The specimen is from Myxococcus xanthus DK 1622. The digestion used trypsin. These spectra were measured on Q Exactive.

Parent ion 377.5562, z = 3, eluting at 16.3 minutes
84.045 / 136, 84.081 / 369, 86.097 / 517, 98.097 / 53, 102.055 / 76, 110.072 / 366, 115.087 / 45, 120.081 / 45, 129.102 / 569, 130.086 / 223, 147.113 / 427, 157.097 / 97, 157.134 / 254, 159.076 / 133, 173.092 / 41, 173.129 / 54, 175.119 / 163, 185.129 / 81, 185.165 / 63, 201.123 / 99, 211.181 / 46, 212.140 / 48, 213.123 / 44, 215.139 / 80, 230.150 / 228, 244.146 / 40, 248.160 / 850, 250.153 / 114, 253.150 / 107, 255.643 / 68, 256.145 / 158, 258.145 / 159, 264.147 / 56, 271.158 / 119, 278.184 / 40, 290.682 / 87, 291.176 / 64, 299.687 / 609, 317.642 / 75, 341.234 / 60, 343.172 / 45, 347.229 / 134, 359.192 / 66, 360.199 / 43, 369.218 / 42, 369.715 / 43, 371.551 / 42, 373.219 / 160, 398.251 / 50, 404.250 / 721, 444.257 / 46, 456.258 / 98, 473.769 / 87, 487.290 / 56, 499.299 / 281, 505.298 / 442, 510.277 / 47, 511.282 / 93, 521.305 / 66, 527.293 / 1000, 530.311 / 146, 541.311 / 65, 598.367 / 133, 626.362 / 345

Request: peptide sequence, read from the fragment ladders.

The precursor has m/z 377.5562 and charge 3+, which gives a neutral mass of 1129.647 Da.

y series, C-terminal end first, starting from the mass of water plus a proton (19.018):
y1 147.113: +128.095 = K
y2 248.160: +101.047 = T
y3 347.229: +99.069 = V
y4 404.250: +57.021 = G
y5 505.298: +101.048 = T
Whole peptide (MH+) minus the last y ion: 625.36 = an open gap

Here is the b series, read from the N-terminus and starting from a proton (1.007):
b2 185.129: +184.122 = a gap, perhaps A + L/I
b4 398.251: +213.122 = a gap, perhaps G + R, or N + V
b5 527.293: +129.042 = E
b6 626.362: +99.069 = V

Putting the steps together: [184.122 Da][213.122 Da]EVTGVTK. This is not a full sequence.

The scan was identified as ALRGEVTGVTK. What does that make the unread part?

The gap of 184.122 is AL, calculated 184.121.
The gap of 213.122 is RG, calculated 213.123.
Its calculated mass is 1129.646 Da, and the precursor gives 1129.647.

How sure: 99%
Peak assignments: 147.113 y1 | 248.160 y2 | 347.229 y3 | 404.250 y4 | 505.298 y5 | 253.150 y5²⁺ | 473.769 y9²⁺ | 530.311 y10²⁺ | 185.129 b2 | 398.251 b4 | 527.293 b5 | 264.147 b5²⁺ | 626.362 b6 | 129.102 y1-H2O | 130.086 y1-NH3 | 230.150 y2-H2O | 487.290 y5-H2O | 244.146 y5-H2O²⁺ | 521.305 y10-H2O²⁺ | 157.134 a2 | 499.299 a5 | 598.367 a6 | 371.551 p-H2O³⁺ | 157.097 internal-GV | 159.076 internal-TG | 173.129 internal-VT-CO | 201.123 internal-VT | 258.145 internal-VTG | 343.172 internal-RGE | 359.192 internal-TGVT | 456.258 internal-LRGE | 84.045 immonium E-H2O | 84.081 immonium K-NH3 | 86.097 immonium L/I | 102.055 immonium E